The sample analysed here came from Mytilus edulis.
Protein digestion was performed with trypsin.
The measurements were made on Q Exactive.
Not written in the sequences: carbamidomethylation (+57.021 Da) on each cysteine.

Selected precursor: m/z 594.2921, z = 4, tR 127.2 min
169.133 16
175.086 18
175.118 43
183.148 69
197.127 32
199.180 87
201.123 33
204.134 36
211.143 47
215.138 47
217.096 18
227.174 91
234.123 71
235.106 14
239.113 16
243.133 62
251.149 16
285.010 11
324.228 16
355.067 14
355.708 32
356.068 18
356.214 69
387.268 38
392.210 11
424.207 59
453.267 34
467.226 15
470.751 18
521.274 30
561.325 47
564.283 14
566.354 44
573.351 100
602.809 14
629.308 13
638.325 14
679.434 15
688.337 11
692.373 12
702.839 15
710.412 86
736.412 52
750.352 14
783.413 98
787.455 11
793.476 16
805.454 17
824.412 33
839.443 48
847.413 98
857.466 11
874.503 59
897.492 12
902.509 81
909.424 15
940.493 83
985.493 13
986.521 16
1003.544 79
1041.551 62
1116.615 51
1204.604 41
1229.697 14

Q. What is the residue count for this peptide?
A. 19 residues.

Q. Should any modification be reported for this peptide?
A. No modifications to list.

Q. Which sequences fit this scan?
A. NFDLTHLEEAYTTEHWLVR
ID confidence: 0.99

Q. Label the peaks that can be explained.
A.
175.118	y1
234.123	a2
355.708	y5²⁺
387.268	y3
467.226	int(DLTH)
470.751	y7²⁺
521.274	y8²⁺
573.351	y4
602.809	y9²⁺
638.325	y10²⁺
702.839	y11²⁺
710.412	y5
839.443	y6
940.493	y7
1041.551	y8
1204.604	y9

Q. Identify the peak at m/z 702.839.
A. Peak at m/z 702.839, assigned y11²⁺: the last 11 residues (EAYTTEHWLVR), charge 2+.

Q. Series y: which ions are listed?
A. y1, y3, y4, y5, y6, y7, y8, y9, y10 and y11.